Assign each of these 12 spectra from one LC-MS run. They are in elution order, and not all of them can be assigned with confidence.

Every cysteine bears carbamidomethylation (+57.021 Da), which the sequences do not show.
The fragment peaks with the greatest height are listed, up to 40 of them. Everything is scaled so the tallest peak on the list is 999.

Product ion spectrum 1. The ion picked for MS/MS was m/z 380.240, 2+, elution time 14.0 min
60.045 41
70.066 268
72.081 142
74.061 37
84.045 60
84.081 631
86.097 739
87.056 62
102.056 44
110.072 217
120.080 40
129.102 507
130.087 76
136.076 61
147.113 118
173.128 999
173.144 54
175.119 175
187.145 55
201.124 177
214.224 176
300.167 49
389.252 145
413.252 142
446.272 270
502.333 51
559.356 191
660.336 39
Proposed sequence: TVIKGNK (55%); alternatively SLIGAK(+43.01)K (5%)
Interpreted peaks (best match): 147.113 is y1+ | 446.272 is y4+ | 559.356 is y5+ | 201.124 is b2+ | 129.102 is y1-H2O+ | 130.087 is y1-NH3+ | 300.167 is y3-H2O+ | 74.061 is a1+ | 173.128 is a2+ | 413.252 is internal IKGN | 72.081 is immonium V | 84.081 is immonium K-NH3 | 86.097 is immonium L/I | 87.056 is immonium N

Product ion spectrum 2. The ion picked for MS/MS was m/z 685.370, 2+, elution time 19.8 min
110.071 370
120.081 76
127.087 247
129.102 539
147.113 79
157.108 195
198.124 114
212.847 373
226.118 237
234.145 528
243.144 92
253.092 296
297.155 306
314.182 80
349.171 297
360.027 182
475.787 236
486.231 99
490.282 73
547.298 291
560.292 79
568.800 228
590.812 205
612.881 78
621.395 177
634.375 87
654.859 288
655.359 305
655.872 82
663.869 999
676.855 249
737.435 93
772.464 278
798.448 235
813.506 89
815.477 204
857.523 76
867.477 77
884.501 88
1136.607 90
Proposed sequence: RPAIK(+43.01)QFHDSK (80%)
Interpreted peaks: 147.113 is y1+ | 234.145 is y2+ | 349.171 is y3+ | 486.231 is y4+ | 737.435 is b6+ | 884.501 is b7+ | 1136.607 is b9+ | 568.800 is b9++ | 129.102 is y1-H2O+ | 867.477 is b7-NH3+ | 560.292 is b9-NH3++ | 676.855 is parent-NH3++ | 110.071 is immonium H | 120.081 is immonium F

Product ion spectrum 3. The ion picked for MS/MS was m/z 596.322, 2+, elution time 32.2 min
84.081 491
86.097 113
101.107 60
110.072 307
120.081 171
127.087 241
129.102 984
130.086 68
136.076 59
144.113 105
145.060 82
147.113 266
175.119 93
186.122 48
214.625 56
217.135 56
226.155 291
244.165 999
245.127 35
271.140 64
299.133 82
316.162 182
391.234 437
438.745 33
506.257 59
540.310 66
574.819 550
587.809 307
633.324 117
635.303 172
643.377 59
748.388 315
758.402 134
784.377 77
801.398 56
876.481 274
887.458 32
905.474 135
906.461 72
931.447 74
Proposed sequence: SGK(+43.01)KLEDFPK (90%)
Monoisotopic mass: 1190.6295 Da
Cleavages seen: 8 of 9
Residues whose order the peaks leave open: S1-G2
Interpreted peaks: 147.113 is y1+ | 244.165 is y2+ | 391.234 is y3+ | 506.257 is y4+ | 635.303 is y5+ | 748.388 is y6+ | 876.481 is y7+ | 438.745 is y7++ | 145.060 is b2+ | 316.162 is b3+ | 129.102 is y1-H2O+ | 130.086 is y1-NH3+ | 226.155 is y2-H2O+ | 299.133 is b3-NH3+ | 540.310 is b5-NH3+ | 784.377 is b7-NH3+ | 931.447 is b8-NH3+ | 587.809 is parent-NH3++ | 217.135 is internal FP-CO | 245.127 is internal FP | 84.081 is immonium K-NH3 | 86.097 is immonium L/I | 101.107 is immonium K | 120.081 is immonium F

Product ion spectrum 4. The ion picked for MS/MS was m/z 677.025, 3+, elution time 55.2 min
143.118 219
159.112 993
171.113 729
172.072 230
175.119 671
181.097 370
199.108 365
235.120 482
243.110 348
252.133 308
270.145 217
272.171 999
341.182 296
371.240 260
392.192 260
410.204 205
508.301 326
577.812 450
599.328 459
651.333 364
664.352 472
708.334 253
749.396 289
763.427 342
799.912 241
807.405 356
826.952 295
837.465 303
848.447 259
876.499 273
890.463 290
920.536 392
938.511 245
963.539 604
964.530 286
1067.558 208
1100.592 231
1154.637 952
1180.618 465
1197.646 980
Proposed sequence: IGYPTAASAPHSIVNGFK(+43.01)R (85%)
Monoisotopic mass: 2028.0541 Da
Cleavages seen: 11 of 18
Residues whose order the peaks leave open: I1-G2, A6-A9, N15-K18
Interpreted peaks: 175.119 is y1+ | 664.352 is y5+ | 763.427 is y6+ | 876.499 is y7+ | 963.539 is y8+ | 1100.592 is y9+ | 1197.646 is y10+ | 599.328 is y10++ | 749.396 is y14++ | 799.912 is y15++ | 848.447 is y16++ | 171.113 is b2+ | 1180.618 is y10-NH3+ | 143.118 is a2+ | 252.133 is internal PTA-H2O | 270.145 is internal PTA | 341.182 is internal PTAA

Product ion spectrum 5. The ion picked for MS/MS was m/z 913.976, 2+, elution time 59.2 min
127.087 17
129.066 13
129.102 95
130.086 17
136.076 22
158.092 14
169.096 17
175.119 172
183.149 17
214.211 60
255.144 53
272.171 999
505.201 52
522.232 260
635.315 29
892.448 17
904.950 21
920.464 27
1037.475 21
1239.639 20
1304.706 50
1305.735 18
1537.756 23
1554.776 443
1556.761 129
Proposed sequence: RSYDIPPPALELSDPR at M+1 (90%)
Monoisotopic mass: 1824.9370 Da
Cleavages seen: 5 of 15
Protein: Phosphoglycerate mutase (DPMN_164016, A0A9D4ESX3)
Organism: Dreissena polymorpha
Residues whose order the peaks leave open: R1-D4, P6-E11, L12-D14
Interpreted peaks: 175.119 is y1+ | 272.171 is y2+ | 1304.706 is y12+ | 522.232 is b4+ | 635.315 is b5+ | 1239.639 is b11+ | 1554.776 is b14+ | 158.092 is y1-NH3+ | 255.144 is y2-NH3+ | 505.201 is b4-NH3+ | 1537.756 is b14-NH3+ | 904.950 is parent-NH3++ | 169.096 is internal PA | 136.076 is immonium Y

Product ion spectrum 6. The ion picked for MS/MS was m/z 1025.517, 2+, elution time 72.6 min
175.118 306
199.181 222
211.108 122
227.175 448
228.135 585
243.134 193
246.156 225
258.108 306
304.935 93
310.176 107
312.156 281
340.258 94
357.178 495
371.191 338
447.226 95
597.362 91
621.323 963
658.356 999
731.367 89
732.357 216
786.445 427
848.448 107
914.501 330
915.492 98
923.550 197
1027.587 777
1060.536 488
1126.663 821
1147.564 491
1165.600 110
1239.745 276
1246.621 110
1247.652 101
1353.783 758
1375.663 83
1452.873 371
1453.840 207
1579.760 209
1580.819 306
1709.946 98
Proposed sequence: VQELGFEVSPDVQPDVYK at M+1 (99%)
Monoisotopic mass: 2048.0102 Da
Cleavages seen: 10 of 17
Residues whose order the peaks leave open: V1-Q2, G5-F6, P10-D11, V12-Q13, P14-V16, Y17-K18
Interpreted peaks: 310.176 is y2+ | 621.323 is y5+ | 848.448 is y7+ | 1060.536 is y9+ | 1147.564 is y10+ | 1246.621 is y11+ | 1375.663 is y12+ | 1579.760 is y14+ | 228.135 is b2+ | 357.178 is b3+ | 731.367 is y6-H2O+ | 732.357 is y6-NH3+ | 211.108 is b2-NH3+ | 312.156 is internal PDV | 371.191 is internal QEL | 447.226 is internal ELGF

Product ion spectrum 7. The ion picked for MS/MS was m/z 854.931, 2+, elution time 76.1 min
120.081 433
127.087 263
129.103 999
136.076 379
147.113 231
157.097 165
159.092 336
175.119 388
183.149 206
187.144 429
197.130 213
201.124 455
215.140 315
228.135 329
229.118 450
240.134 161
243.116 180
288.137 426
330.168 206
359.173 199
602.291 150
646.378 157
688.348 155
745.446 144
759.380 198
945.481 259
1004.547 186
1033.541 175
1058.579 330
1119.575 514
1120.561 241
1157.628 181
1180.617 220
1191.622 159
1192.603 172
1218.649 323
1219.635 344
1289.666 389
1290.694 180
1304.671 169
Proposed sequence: GVMMAVDCVVEELKK at M+1 (99%)
Monoisotopic mass: 1706.8405 Da
Cleavages seen: 9 of 14
Protein: Heat shock protein 60 (DPMN_062056, A0A9D4HIY9)
Organism: Dreissena polymorpha
Residues whose order the peaks leave open: G1-V2, C8-V9, E11-K14
Interpreted peaks: 147.113 is y1+ | 646.378 is y5+ | 745.446 is y6+ | 1004.547 is y8+ | 1119.575 is y9+ | 1218.649 is y10+ | 1289.666 is y11+ | 157.097 is b2+ | 288.137 is b3+ | 129.103 is a2+ | 359.173 is internal CVV

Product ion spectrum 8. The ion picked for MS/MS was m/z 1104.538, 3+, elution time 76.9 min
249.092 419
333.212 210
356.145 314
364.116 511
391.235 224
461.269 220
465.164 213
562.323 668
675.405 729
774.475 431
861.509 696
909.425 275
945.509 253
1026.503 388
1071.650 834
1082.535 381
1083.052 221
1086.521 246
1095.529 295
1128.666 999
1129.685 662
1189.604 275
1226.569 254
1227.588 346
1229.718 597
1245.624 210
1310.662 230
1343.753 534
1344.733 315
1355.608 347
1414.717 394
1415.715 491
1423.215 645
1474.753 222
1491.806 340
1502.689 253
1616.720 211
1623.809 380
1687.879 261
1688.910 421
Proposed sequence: SEM(+15.99)TPEELSQREQEEFN(+0.98)TGPLSVLTQSVK at M+1 (50%); alternatively SEM(+15.99)TPEELSQREQEEFNTGPLSVLTQSVK at M+2 (35%)
Protein: Small nuclear ribonucleoprotein Sm D2 (DPMN_094734, A0A9D4L5L1)
Organism: Dreissena polymorpha
Interpreted peaks (best match): 333.212 is y3+ | 461.269 is y4+ | 562.323 is y5+ | 675.405 is y6+ | 774.475 is y7+ | 861.509 is y8+ | 1071.650 is y10+ | 1128.666 is y11+ | 1229.718 is y12+ | 1344.733 is y13+ | 1491.806 is y14+ | 1189.604 is y21++ | 1310.662 is y23++ | 364.116 is b3+ | 465.164 is b4+ | 1474.753 is y14-NH3+ | 1414.717 is y25-H2O++ | 249.092 is internal M(+15.99)T | 356.145 is internal PEE

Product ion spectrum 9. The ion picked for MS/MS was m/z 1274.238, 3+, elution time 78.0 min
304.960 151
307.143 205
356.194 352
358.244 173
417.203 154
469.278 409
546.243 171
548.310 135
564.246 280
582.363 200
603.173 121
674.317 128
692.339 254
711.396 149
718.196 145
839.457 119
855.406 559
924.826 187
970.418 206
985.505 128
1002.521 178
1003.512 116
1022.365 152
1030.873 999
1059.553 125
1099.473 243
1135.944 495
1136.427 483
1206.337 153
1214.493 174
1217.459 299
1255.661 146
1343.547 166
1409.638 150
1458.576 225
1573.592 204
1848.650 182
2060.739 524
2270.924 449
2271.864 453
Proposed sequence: ILNQIEQYGITLYPLPDCDDDEDEDYKEQCK at M+1 (99%)
Monoisotopic mass: 3818.6815 Da
Cleavages seen: 20 of 30
Protein: Septin (DPMN_013762, A0A9D4N610)
Organism: Dreissena polymorpha
Residues whose order the peaks leave open: I1-Q4, I10-L12, P14-L15, P16-D17, C18-D19, E28-Q29, C30-K31
Interpreted peaks: 307.143 is y2+ | 564.246 is y4+ | 692.339 is y5+ | 855.406 is y6+ | 970.418 is y7+ | 1099.473 is y8+ | 1214.493 is y9+ | 1343.547 is y10+ | 1458.576 is y11+ | 1573.592 is y12+ | 1848.650 is y14+ | 924.826 is y14++ | 2060.739 is y16+ | 1030.873 is y16++ | 1135.944 is y18++ | 1217.459 is y19++ | 469.278 is b4+ | 582.363 is b5+ | 711.396 is b6+ | 839.457 is b7+ | 1002.521 is b8+ | 1059.553 is b9+ | 546.243 is y4-H2O+ | 674.317 is y5-H2O+ | 1022.365 is y16-NH3++ | 985.505 is b8-NH3+ | 1255.661 is b11-H2O+ | 356.194 is internal LNQ | 603.173 is internal PDCDD | 718.196 is internal PDCDDD

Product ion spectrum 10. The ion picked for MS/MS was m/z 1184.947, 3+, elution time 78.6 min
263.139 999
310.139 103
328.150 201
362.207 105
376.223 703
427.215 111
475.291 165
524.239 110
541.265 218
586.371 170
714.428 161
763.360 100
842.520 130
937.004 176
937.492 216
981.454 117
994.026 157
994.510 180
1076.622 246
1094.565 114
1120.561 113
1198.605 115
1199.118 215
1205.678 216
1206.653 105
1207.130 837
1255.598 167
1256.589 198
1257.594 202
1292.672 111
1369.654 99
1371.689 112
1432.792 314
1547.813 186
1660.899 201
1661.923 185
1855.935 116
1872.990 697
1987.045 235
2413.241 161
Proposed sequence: VYIVYGDASGIPETVNPDLDNLESFKQGQILR at M+2 (90%)
Monoisotopic mass: 3549.7991 Da
Cleavages seen: 14 of 31
Protein: Phosphatidylinositol-glycan-specific phospholipase D (DPMN_177083, A0A9D4E841)
Organism: Dreissena polymorpha
Residues whose order the peaks leave open: V1-Y2, Y5-I11, P12-V15, P17-D18, N21-L22, S24-F25, G28-R32
Interpreted peaks: 586.371 is y5+ | 714.428 is y6+ | 842.520 is y7+ | 1076.622 is y9+ | 1205.678 is y10+ | 1432.792 is y12+ | 1547.813 is y13+ | 1660.899 is y14+ | 1872.990 is y16+ | 937.004 is y16++ | 1987.045 is y17+ | 994.026 is y17++ | 2413.241 is y21+ | 1207.130 is y21++ | 263.139 is b2+ | 376.223 is b3+ | 475.291 is b4+ | 1855.935 is y16-NH3+ | 1198.605 is y21-NH3++ | 1120.561 is b11-H2O+ | 310.139 is internal PET-H2O | 328.150 is internal PET | 541.265 is internal PETVN

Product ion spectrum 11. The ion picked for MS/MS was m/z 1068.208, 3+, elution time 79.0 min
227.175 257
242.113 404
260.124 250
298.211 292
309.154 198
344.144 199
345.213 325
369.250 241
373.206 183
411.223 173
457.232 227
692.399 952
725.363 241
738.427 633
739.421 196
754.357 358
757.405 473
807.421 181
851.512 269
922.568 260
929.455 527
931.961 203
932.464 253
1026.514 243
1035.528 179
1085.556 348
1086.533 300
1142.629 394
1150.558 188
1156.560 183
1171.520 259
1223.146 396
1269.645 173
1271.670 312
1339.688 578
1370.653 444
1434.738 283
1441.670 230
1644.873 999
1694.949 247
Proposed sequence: ILAALDDLKPSSDPPNLAGYDEVDPLATYK at M+1 (50%); alternatively ILAALDDLKPSSDPPN(+0.98)LAGYDEVDPLATYK (40%)
Protein: Uncharacterized protein (DPMN_014660, A0A9D4NA31)
Organism: Dreissena polymorpha
Interpreted peaks (best match): 411.223 is y3+ | 692.399 is y6+ | 807.421 is y7+ | 1035.528 is y9+ | 1150.558 is y10+ | 1370.653 is y12+ | 1441.670 is y13+ | 931.961 is y17++ | 227.175 is b2+ | 298.211 is b3+ | 369.250 is b4+ | 1339.688 is b13+ | 309.154 is internal PPN | 344.144 is internal LDD | 457.232 is internal LDDL | 932.464 is y17++ isotope

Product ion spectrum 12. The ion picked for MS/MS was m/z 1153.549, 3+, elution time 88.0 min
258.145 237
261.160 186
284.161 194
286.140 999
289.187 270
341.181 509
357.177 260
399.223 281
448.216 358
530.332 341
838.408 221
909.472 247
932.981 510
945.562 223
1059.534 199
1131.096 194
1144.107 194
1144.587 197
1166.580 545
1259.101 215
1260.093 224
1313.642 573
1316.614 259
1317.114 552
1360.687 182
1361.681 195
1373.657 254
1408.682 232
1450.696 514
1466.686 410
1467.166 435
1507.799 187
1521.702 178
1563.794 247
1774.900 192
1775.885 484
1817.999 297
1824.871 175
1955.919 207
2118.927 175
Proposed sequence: DGLLQDAIDANTLYMMEIHFGSLAFKDSEGR at M+1 (50%); alternatively DGLLQDAIDAN(+0.98)TLYMMEIHFGSLAFKDSEGR (25%); alternatively DGLLQ(+0.98)DAIDANTLYMMEIHFGSLAFKDSEGR (10%)
Protein: Fascin (DPMN_023724, A0A9D4LMM8)
Organism: Dreissena polymorpha
Interpreted peaks (best match): 448.216 is y4+ | 838.408 is y7+ | 1166.580 is y11+ | 1313.642 is y12+ | 1563.794 is y14+ | 1259.101 is y22++ | 1316.614 is y23++ | 1408.682 is y25++ | 286.140 is b3+ | 399.223 is b4+ | 1521.702 is y27-NH3++ | 258.145 is a3+ | 357.177 is internal LQD | 1317.114 is y23++ isotope

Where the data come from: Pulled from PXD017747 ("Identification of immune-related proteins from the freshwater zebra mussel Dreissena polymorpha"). Derived from Dreissena polymorpha. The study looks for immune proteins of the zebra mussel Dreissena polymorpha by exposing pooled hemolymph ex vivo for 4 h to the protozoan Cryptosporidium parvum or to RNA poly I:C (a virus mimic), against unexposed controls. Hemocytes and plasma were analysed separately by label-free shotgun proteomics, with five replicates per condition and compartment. Hemolymph centrifuged into hemocytes (Tri-reagent extraction) and plasma (acetone precipitation); short SDS-PAGE migration, single band, trypsin digestion; nanoLC C18 90 min gradient, Q Exactive HF data-dependent Top20, spectral counting. Proteins were digested with trypsin. The instrument was Q Exactive HF.